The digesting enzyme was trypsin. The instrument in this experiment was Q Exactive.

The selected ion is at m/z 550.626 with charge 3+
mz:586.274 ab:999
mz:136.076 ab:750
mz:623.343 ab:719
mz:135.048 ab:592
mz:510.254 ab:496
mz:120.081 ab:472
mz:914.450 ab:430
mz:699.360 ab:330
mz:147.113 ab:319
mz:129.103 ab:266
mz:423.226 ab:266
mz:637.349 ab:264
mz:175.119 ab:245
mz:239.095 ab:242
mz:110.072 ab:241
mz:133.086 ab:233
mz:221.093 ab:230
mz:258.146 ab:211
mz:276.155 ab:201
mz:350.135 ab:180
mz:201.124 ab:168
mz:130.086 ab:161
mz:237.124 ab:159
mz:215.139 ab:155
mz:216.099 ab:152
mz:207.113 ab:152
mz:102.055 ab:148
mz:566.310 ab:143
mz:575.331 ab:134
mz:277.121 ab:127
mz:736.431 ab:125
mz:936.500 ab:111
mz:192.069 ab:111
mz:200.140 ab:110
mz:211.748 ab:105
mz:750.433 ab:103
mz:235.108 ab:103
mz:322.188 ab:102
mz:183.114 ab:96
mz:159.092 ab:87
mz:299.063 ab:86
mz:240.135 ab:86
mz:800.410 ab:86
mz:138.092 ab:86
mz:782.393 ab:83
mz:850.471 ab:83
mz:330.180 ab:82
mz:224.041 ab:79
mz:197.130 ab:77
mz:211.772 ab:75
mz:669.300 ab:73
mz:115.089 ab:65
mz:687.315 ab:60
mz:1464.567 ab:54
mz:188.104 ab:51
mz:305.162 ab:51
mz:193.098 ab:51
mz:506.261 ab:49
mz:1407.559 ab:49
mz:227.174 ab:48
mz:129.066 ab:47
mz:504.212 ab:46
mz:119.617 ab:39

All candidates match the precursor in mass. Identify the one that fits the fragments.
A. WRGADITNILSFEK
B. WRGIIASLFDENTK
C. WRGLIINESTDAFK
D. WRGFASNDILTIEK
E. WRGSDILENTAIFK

A, that is, WRGADITNILSFEK.

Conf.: high, 99%
Peak identities:
102.055	imm(E)
120.081	imm(F)
129.066	internal GA
129.103	y1-H2O
130.086	y1-NH3
147.113	y1
159.092	imm(W)
183.114	internal LS-H2O
188.104	internal TN-CO
197.130	internal IT-H2O
201.124	internal LS
207.113	internal SF-CO
215.139	internal IT
216.099	internal TN
227.174	internal IL
235.108	internal SF
258.146	y2-H2O
276.155	y2
277.121	internal FE
423.226	y3
510.254	y4
586.274	b5
623.343	y5
699.360	b6
736.431	y6
782.393	b7-H2O
800.410	b7
850.471	y7
914.450	b8